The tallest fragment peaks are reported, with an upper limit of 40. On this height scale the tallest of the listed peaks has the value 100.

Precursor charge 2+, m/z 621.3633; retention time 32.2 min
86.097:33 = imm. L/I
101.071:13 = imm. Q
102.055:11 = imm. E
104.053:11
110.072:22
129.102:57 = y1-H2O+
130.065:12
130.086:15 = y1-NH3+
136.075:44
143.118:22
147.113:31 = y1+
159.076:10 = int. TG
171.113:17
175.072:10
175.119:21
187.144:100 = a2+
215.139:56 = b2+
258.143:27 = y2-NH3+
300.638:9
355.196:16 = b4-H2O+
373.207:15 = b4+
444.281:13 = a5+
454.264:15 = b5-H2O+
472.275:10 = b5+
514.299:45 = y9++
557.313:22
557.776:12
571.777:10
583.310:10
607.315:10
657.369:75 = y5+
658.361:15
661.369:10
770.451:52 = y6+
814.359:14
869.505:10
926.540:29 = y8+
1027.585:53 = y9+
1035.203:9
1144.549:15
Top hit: TLTGVLPERQK [0.99]
Modified residues: none | Calculated monoisotopic mass: 1240.7139 Da | Mass error: -1.5 ppm | Explained intensity: 69% | Observed mass: 1240.712 Da

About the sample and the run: The sample derives from Homo sapiens. Sample details: strain: HEK293; material: cell lysate; extract: GFP-Trap affinity pull-down. Digestion enzyme: trypsin. Peptides were fragmented with HCD and the spectra were recorded on Q Exactive HF-X.